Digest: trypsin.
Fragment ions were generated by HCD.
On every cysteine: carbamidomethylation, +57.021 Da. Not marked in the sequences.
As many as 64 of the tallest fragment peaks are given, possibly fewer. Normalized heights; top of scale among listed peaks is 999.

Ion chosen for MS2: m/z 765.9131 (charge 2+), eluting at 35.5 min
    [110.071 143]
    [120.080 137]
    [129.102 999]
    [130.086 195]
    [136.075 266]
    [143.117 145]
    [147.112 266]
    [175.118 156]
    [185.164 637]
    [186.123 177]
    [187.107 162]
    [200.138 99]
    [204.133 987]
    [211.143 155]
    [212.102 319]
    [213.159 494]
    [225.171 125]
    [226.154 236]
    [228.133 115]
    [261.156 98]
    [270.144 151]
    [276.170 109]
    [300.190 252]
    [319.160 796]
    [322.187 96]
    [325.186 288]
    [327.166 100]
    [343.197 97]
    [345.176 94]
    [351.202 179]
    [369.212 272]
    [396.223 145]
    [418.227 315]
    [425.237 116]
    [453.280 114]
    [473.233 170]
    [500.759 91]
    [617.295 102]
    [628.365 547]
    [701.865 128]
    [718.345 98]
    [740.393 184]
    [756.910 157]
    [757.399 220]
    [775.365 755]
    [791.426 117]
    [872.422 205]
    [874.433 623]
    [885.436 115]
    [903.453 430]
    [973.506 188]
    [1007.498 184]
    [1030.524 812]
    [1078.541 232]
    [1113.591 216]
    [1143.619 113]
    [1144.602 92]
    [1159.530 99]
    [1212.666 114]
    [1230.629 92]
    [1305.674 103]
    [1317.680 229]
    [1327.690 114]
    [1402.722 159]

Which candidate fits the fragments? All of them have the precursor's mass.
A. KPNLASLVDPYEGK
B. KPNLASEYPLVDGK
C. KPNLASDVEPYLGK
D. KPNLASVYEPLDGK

It's B: KPNLASEYPLVDGK. Matched b and y fragment ions: 10 for A, 20 for B, 10 for C and 12 for D.

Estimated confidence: 99%
Annotated peaks: 129.102 (y1-H2O) | 204.133 (y2) | 319.160 (y3) | 185.164 (internal LV-CO) | 628.365 (y6) | 213.159 (internal LV) | 903.453 (b8) | 212.102 (internal PN) | 418.227 (y4) | 325.186 (internal PNL) | 147.112 (y1) | 136.075 (immonium Y) | 226.154 (b2) | 1078.541 (y10) | 757.399 (p-NH3^2) | 1113.591 (b10) | 130.086 (y1-NH3) | 1007.498 (y9) | 740.393 (b7) | 186.123 (y2-H2O) | 187.107 (y2-NH3) | 1402.722 (y13) | 756.910 (p-H2O^2) | 211.143 (internal PL) | 396.223 (y7^2) | 701.865 (y13^2) | 791.426 (y7) | 425.237 (internal PLVD) | 228.133 (internal NL) | 885.436 (b8-H2O) | 453.280 (b4) | 1327.690 (b12) | 1212.666 (b11) | 1305.674 (y12) | 200.138 (internal NL-CO) | 322.187 (b3-H2O) | 500.759 (b9^2)